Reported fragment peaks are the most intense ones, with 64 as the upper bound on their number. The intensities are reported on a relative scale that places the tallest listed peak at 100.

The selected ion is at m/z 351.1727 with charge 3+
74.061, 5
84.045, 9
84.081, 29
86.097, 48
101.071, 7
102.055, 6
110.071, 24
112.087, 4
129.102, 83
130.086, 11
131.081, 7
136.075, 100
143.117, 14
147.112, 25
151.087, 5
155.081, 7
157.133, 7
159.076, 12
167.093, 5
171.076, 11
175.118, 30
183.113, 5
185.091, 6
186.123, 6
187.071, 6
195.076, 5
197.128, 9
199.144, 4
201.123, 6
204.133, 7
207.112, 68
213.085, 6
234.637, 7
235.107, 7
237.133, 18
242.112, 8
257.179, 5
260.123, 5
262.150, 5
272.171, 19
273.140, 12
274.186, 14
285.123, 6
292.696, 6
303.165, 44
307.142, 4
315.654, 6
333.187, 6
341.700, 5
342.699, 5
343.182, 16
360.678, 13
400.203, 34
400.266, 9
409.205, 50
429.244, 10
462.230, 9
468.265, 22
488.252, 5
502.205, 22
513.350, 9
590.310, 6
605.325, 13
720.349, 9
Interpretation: AYPDHH(cam)VR
Chance of being right: 0.90
Monoisotopic mass: 1050.4995 Da
Precursor error: -3.1 ppm
Share of listed intensity explained: 47%
Bonds covered: 6 of 7
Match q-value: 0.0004
Ions assigned:
74.061, 5 <?>
84.045, 9 <?>
84.081, 29 <?>
86.097, 48 <?>
101.071, 7 <?>
102.055, 6 <?>
110.071, 24 <Imm-H>
112.087, 4 <Imm-R-NH3>
129.102, 83 <?>
130.086, 11 <?>
131.081, 7 <?>
136.075, 100 <Imm-Y>
143.117, 14 <?>
147.112, 25 <?>
151.087, 5 <?>
155.081, 7 <?>
157.133, 7 <?>
159.076, 12 <?>
167.093, 5 <?>
171.076, 11 <?>
175.118, 30 <y1>
183.113, 5 <?>
185.091, 6 <int. PD-CO>
186.123, 6 <?>
187.071, 6 <?>
195.076, 5 <?>
197.128, 9 <?>
199.144, 4 <?>
201.123, 6 <?>
204.133, 7 <?>
207.112, 68 <a2>
213.085, 6 <int. PD>
234.637, 7 <y3(2+)>
235.107, 7 <b2>
237.133, 18 <?>
242.112, 8 <?>
257.179, 5 <?>
260.123, 5 <?>
262.150, 5 <?>
272.171, 19 <?>
273.140, 12 <y6(3+)>
274.186, 14 <y2>
285.123, 6 <?>
292.696, 6 <?>
303.165, 44 <y4(2+)>
307.142, 4 <?>
315.654, 6 <?>
333.187, 6 <?>
341.700, 5 <?>
342.699, 5 <?>
343.182, 16 <?>
360.678, 13 <y5(2+)>
400.203, 34 <y6-H2O(2+)>
400.266, 9 <?>
409.205, 50 <y6(2+)>
429.244, 10 <?>
462.230, 9 <?>
468.265, 22 <y3>
488.252, 5 <?>
502.205, 22 <?>
513.350, 9 <?>
590.310, 6 <?>
605.325, 13 <y4>
720.349, 9 <y5>

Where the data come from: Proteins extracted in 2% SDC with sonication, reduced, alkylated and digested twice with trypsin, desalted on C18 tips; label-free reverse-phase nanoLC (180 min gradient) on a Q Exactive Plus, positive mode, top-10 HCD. Peptides were generated by digestion with trypsin. Fragmentation used: HCD.